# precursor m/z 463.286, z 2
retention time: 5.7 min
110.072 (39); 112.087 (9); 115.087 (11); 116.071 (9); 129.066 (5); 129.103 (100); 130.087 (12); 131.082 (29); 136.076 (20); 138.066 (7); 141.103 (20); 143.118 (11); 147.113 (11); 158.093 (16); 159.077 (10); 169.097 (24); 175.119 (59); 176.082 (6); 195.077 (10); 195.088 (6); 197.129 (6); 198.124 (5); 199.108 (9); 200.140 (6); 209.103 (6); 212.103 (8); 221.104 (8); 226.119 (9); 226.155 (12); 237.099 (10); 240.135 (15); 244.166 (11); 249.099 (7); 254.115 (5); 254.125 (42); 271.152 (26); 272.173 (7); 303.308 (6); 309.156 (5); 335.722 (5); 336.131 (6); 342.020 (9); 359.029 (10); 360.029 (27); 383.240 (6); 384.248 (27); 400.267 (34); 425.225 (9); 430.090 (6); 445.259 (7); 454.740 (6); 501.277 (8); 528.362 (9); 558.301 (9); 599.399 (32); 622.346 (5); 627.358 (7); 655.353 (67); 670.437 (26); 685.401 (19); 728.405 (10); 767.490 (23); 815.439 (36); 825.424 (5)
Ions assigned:
* 175.119 = y1
* 400.267 = y3
* 528.362 = y4
* 599.399 = y5
* 670.437 = y6
* 335.722 = y6 2+
* 767.490 = y7
* 384.248 = y7 2+
* 159.077 = b2
* 158.093 = y1-NH3
* 383.240 = y3-NH3
* 309.156 = b4-H2O
* 131.082 = a2
* 240.135 = internal APA
* 112.087 = Imm-R-NH3
Top hit: SAPAAKPKR
Probability: 0.99
Formula: C40H72N14O11 | Theoretical neutral mass: 924.5505 Da | Explained intensity: 30% | Bond coverage: 6 of 8 | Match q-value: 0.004 | Termini: one end was not made by the enzyme

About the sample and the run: The sample was prepared from Mus musculus. Experimental condition: strain: C57BL/6J; material: isolated lung alveolar type 2 cells; genotype: wild type (WT/CreERT). Proteins were digested with trypsin. Which instrument and fragmentation? Q Exactive HF and HCD.